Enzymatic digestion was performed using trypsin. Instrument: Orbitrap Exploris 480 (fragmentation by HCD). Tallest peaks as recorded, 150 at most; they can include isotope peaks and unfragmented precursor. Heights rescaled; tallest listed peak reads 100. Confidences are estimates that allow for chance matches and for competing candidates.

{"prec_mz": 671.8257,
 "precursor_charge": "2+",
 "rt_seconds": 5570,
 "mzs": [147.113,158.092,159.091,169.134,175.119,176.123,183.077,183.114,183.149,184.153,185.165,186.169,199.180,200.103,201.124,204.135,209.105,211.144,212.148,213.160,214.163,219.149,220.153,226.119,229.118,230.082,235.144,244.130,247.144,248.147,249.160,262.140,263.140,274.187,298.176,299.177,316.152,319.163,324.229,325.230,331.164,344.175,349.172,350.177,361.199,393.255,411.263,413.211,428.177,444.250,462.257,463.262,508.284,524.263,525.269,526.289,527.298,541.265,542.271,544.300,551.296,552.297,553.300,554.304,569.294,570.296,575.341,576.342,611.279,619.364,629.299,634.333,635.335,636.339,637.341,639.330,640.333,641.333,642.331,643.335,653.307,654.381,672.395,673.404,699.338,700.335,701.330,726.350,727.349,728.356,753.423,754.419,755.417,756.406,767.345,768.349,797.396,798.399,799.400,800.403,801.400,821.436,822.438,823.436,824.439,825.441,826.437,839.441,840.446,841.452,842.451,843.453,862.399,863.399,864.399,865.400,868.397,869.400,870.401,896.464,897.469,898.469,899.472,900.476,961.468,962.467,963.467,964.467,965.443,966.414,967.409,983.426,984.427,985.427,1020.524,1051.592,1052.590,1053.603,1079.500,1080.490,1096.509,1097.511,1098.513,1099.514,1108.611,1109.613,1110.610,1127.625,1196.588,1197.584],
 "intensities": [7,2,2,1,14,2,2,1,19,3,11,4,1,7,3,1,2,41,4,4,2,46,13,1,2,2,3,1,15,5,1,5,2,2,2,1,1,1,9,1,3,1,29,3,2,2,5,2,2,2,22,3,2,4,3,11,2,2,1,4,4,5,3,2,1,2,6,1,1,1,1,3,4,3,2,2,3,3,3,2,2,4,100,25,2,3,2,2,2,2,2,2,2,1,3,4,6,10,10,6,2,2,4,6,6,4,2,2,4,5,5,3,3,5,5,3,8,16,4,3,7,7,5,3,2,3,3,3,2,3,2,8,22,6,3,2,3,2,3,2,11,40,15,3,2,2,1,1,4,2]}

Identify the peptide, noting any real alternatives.
FVLDTNEYWR
Conf.: very high

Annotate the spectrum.
219.149 a_2, 247.144 b_2, 175.119 y_1, 220.153 a_2 M+1, 1096.509 y_8, 868.397 y_6, 983.426 y_7, 248.147 b_2 M+1, 524.263 y_3, 525.269 y_3 M+1, 767.345 y_5, 176.123 y_1 M+1, 361.199 y_2, 158.092 y_1-NH3, 653.307 y_4, 159.091 immonium W, 344.175 y_2-NH3

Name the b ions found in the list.
b2.

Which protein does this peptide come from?
Glucose-methanol-choline oxidoreductase N-terminal domain-containing protein (A0A8R2R6N7), residues 528 to 537.